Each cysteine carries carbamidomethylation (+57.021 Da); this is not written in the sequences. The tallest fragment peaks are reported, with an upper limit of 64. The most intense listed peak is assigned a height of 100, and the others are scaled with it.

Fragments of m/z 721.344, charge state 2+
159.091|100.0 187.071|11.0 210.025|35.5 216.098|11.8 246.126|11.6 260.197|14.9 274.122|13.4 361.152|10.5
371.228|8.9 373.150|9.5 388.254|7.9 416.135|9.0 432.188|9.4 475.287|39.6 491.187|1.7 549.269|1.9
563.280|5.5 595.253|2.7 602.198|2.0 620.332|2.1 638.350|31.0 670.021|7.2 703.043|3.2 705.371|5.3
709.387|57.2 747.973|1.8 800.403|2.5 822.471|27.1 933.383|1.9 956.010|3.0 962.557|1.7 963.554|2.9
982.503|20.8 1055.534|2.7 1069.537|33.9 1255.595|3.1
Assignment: GEWSCIAYSQLK
Match confidence: firm, 99%
Modifications: only the fixed ones; Chemical formula: C64H96N16O20S; Theoretical neutral mass: 1440.6708 Da; Cleavages seen: 9 of 11; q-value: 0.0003; Stretches of unproven order: G1-E2, L11-K12
What each peak is:
mz,ion
159.091,imm(W)
187.071,b2
216.098,int SQ
246.126,int CI-CO
260.197,y2
274.122,int CI
361.152,int SCI
371.228,y3-NH3
373.150,b3
388.254,y3
432.188,int SCIA
475.287,y4
602.198,b5-H2O
638.350,y5
709.387,y6
822.471,y7
982.503,y8
1069.537,y9

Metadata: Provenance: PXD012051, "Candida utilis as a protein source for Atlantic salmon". In terms of species, the sample is from Salmo salar. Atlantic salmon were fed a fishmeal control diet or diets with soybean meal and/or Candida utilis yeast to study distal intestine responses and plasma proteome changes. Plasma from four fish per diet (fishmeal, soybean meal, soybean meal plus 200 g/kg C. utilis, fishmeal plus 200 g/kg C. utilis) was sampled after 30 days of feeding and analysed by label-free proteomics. Recorded for this sample: material: blood plasma. The sample was digested using trypsin. The instrument in this experiment was Q Exactive.